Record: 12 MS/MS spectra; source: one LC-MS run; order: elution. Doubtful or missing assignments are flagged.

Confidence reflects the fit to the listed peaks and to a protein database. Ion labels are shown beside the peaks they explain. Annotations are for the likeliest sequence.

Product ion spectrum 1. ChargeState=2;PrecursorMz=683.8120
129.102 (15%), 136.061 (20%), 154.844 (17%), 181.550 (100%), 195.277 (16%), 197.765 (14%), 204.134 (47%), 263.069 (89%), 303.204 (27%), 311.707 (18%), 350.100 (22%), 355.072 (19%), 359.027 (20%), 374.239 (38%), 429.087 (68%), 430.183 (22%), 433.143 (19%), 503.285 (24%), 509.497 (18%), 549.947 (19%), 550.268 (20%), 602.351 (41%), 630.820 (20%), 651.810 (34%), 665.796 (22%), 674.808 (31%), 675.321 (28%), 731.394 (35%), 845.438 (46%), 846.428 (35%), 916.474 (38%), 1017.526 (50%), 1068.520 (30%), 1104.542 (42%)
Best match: unidentified
Precursor neutral mass: 1365.609 Da

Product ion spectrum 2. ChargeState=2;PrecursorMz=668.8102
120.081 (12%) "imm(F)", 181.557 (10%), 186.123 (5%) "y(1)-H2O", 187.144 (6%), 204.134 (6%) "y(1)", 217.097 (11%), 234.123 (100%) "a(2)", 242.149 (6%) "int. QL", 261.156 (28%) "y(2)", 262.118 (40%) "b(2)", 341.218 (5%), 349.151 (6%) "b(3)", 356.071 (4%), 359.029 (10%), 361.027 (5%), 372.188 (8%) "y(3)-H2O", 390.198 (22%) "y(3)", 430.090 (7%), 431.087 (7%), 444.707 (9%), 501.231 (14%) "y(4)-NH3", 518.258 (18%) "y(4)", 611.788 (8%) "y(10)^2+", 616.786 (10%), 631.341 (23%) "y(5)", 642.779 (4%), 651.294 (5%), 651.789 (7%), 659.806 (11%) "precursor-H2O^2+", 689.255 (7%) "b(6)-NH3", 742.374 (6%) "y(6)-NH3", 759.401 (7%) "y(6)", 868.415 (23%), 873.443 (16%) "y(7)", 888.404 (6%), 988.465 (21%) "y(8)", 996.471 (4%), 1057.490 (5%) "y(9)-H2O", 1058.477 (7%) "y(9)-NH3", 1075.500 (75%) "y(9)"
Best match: NFSDNQLQEGK(+57.02)
ID confidence: 70%
Alternative assignments: something else (prob. 30%)
Precursor neutral mass: 1335.606 Da

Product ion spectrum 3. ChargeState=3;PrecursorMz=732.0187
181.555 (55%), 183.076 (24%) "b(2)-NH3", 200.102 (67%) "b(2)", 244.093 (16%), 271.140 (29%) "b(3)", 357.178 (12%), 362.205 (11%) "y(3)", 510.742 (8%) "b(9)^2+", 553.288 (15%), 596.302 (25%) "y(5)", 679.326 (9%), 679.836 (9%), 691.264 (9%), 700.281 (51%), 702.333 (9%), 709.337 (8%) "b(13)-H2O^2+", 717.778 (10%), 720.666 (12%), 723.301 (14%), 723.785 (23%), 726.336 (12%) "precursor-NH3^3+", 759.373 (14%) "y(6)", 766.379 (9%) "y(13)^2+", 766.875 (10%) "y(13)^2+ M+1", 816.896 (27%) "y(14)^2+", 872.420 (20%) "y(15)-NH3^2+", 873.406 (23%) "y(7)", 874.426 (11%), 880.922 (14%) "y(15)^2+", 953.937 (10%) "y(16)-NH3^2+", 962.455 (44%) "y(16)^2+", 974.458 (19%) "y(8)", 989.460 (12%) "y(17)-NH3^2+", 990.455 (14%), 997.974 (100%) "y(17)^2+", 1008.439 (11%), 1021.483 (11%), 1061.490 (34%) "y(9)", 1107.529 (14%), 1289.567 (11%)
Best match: AQAYQTGK(+57.02)DISTNYYASQK
ID confidence: 50%
Alternative assignments: AQAYQTGKD(+57.02)ISTNYYASQK (prob. 20%); something else (prob. 30%)
Localization is not certain.
Precursor neutral mass: 2193.034 Da

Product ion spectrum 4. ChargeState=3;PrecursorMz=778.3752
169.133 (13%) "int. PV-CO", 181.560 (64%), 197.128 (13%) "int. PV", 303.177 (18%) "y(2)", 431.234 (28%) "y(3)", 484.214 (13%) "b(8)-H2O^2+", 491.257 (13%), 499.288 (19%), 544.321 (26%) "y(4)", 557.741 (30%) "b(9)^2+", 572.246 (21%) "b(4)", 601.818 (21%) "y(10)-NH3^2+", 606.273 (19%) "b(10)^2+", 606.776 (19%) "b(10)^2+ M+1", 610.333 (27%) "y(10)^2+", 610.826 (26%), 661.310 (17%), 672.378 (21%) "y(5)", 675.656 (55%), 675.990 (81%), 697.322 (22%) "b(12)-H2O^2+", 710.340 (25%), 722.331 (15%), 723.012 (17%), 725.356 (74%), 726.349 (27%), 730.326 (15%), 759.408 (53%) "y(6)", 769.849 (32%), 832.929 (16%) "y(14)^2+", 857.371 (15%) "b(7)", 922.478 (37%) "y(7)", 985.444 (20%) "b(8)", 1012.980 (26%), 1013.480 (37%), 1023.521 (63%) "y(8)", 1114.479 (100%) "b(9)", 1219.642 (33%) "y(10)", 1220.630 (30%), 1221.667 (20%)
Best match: VYH(+57.02)DPSTQEPVTYSQLQQR
ID confidence: 35%
Alternative assignments: (+57.02)-VYHDPSTQEPVTYSQLQQR (prob. 15%); VYHD(+57.02)PSTQEPVTYSQLQQR (prob. 15%); something else (prob. 35%)
Localization is not certain.
Precursor neutral mass: 2332.104 Da

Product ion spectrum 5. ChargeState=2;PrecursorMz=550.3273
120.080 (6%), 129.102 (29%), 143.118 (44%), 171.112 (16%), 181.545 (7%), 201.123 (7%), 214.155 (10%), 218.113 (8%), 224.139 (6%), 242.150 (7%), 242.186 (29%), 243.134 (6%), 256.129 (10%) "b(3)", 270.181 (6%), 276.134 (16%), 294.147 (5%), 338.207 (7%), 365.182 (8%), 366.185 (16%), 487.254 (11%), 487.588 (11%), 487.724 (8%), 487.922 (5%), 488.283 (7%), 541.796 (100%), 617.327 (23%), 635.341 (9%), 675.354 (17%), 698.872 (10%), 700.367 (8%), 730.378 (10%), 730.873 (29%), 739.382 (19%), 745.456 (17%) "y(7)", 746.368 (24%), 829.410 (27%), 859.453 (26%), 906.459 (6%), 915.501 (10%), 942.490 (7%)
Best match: SPAVTALAITR
ID confidence: 50%
Alternative assignments: something else (prob. 50%)
Precursor neutral mass: 1098.640 Da

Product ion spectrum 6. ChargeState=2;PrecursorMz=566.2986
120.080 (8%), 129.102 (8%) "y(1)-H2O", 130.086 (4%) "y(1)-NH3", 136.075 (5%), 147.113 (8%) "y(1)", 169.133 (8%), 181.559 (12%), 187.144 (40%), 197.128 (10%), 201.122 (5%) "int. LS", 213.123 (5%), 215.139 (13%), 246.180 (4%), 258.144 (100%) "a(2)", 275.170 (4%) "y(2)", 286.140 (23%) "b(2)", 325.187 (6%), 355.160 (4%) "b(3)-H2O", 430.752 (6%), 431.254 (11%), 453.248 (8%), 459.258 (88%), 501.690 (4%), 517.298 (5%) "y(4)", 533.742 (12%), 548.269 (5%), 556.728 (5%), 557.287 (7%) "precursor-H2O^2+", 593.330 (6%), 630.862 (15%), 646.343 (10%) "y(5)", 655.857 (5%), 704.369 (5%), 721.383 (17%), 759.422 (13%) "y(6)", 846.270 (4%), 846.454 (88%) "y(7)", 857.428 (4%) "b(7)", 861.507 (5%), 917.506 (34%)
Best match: D(+57.02)LSLEEIQK
ID confidence: 35%
Alternative assignments: (+57.02)-DLSLEEIQK (prob. 30%); something else (prob. 35%)
Localization is not certain.
Precursor neutral mass: 1130.583 Da

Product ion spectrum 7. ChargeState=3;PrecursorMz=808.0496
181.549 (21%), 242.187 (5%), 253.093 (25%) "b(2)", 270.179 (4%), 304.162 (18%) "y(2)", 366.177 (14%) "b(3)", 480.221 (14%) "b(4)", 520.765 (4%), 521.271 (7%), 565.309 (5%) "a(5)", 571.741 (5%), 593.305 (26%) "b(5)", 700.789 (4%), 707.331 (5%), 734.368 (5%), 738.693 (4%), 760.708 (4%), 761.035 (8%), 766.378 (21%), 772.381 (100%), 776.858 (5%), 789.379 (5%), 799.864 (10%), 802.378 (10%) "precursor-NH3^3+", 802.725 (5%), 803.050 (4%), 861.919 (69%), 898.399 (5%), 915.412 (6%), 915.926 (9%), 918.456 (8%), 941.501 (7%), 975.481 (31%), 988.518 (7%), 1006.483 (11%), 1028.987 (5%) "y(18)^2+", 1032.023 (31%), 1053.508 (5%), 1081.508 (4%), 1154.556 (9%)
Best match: DHINLP(+15.99)GFC(+57.02)GQNPLRGPNDER
ID confidence: 35%
Alternative assignments: something else (prob. 65%)
Precursor neutral mass: 2421.127 Da

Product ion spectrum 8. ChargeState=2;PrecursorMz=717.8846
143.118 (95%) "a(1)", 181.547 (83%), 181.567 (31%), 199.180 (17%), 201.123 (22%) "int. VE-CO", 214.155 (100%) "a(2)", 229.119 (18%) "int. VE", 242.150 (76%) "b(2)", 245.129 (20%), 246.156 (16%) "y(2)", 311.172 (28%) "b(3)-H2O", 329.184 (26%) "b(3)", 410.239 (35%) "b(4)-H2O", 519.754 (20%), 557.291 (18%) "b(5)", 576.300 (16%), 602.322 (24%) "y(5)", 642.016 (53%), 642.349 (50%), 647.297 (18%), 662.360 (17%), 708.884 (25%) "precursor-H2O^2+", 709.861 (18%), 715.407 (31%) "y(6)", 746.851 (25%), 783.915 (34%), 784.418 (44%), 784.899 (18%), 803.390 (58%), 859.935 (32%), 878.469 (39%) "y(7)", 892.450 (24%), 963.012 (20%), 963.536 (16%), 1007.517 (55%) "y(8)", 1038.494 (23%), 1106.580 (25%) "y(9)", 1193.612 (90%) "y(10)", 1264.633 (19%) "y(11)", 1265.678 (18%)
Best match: (+57.02)-IASVEYLQEVAR
ID confidence: 80%
Alternative assignments: something else (prob. 20%)
Precursor neutral mass: 1433.755 Da

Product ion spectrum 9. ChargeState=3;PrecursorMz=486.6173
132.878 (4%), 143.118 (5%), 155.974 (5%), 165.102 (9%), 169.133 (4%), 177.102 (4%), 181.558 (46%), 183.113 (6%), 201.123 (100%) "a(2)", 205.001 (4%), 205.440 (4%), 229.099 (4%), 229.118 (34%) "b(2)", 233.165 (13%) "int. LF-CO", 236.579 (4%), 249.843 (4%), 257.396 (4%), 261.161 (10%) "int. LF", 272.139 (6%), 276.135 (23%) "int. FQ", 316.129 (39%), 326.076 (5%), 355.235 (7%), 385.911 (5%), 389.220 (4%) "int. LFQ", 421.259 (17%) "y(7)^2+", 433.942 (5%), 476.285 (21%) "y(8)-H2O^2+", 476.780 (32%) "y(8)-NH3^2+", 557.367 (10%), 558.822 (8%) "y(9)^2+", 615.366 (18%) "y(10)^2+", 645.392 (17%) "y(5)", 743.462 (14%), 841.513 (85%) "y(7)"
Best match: DLLFQPVAELK(+57.02)K
ID confidence: 25%
Alternative assignments: DLLFQPVAE(+57.02)LKK (prob. 15%); something else (prob. 60%)
Localization is not certain.
Precursor neutral mass: 1456.830 Da

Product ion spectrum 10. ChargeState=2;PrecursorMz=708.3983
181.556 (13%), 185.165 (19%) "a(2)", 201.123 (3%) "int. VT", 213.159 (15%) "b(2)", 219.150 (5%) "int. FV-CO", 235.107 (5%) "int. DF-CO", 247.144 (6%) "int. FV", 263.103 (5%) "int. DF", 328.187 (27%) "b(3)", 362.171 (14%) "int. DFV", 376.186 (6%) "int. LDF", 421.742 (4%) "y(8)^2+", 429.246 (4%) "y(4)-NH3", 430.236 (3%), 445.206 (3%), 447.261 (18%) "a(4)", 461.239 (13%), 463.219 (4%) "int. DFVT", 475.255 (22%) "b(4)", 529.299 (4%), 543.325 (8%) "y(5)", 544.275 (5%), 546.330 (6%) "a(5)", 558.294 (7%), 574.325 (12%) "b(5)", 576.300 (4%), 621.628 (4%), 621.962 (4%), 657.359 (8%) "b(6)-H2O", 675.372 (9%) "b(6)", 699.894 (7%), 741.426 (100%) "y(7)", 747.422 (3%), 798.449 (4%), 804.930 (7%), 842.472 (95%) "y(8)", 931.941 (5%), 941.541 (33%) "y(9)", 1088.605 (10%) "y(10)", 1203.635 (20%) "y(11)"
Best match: VLDFVTPTPLGTR
ID confidence: 99%
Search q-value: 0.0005
Organism: Mus musculus
Precursor neutral mass: 1414.782 Da
Specificity: one end was not made by the enzyme

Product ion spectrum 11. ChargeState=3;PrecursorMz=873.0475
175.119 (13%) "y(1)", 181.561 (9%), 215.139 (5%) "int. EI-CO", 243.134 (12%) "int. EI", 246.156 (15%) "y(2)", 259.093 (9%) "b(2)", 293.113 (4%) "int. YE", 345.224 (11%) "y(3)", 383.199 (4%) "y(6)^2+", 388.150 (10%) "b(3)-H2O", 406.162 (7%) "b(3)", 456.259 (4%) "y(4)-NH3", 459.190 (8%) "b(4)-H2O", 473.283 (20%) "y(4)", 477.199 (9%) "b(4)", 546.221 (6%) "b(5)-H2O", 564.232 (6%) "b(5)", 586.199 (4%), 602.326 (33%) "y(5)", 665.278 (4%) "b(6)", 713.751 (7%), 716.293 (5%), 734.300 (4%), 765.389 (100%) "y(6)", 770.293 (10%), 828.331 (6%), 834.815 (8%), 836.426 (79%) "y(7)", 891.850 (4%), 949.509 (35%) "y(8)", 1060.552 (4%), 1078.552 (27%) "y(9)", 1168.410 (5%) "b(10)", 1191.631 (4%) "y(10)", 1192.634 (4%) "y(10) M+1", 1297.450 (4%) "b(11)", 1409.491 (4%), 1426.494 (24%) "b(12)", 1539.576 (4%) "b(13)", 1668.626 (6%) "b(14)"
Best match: EEFASTC(+57.02)P(+15.99)DDEEIELAYEQVAR
ID confidence: 70%
Alternative assignments: something else (prob. 30%)
Precursor neutral mass: 2616.121 Da

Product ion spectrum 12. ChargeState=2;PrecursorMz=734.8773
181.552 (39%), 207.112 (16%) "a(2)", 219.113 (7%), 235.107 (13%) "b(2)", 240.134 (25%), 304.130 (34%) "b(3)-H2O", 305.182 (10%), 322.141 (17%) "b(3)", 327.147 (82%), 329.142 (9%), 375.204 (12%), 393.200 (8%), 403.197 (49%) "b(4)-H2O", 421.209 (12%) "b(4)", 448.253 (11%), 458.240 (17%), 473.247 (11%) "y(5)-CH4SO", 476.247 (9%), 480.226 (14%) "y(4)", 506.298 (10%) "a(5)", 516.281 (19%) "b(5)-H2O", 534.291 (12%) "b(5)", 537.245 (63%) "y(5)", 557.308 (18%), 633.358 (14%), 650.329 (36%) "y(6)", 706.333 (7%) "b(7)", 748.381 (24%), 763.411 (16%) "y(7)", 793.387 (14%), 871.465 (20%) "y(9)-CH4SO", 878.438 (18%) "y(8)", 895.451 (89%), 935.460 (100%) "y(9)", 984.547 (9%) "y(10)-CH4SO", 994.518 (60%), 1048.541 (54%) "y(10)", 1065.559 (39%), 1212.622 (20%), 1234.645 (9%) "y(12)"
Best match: SFSVLGDILGSAM(+15.99)R
ID confidence: 99%
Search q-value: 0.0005
Organism: Bos taurus
Precursor neutral mass: 1467.740 Da
Specificity: one end was not made by the enzyme

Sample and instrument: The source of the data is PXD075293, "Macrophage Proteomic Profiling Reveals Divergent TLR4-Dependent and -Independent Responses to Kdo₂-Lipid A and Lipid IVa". Organism of origin: Mus musculus. Experimental condition: strain: immortalized bone-marrow-derived macrophages (iBMDM); material: cells; genotype: wild type; treatment: Pam3CSK4 priming then transfected Kdo2-lipid A (double stimulation); time: 6 h priming then 24 h transfection. For digestion, trypsin was used. Acquired on LTQ Orbitrap Elite with HCD.